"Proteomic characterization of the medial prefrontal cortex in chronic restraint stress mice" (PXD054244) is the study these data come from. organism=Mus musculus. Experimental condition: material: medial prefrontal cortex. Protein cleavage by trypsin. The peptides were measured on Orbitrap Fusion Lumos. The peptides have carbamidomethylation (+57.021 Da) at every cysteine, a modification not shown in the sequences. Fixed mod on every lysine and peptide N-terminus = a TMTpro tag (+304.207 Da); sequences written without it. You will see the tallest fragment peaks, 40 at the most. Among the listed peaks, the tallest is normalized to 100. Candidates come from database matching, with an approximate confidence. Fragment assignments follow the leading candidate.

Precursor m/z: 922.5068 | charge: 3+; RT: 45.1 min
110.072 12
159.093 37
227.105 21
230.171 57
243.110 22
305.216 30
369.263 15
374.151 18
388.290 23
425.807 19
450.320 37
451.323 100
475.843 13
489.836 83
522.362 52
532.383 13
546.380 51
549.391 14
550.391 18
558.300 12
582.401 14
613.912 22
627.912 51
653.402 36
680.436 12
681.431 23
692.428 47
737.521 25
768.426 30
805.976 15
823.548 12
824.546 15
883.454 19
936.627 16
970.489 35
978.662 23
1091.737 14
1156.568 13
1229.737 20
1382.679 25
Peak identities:
451.323 → y1+
522.362 → y2+
653.402 → y3+
768.426 → y4+
883.454 → y5+
970.489 → y6+
1156.568 → y7+
1382.679 → y9+
737.521 → b1+
369.263 → b1++
425.807 → b2++
978.662 → b3+
489.836 → b3++
1091.737 → b4+
546.380 → b4++
627.912 → b5++
692.428 → b6++
227.105 → int EP
159.093 → immonium W
305.216 → tag ion
Ranked matches:
1) KLQLYEPEWSDDMAK [99%]
PTMs: only the fixed ones | Elemental formula: C107[13C]21H200N22[15N]6O36S | Calculated mass: 2764.4927 Da | Mass error: +2.1 ppm | Cleavages seen: 13 of 14 | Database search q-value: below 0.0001 | Observed mass: 2764.499 Da | Order not shown by the fragments: P7-E8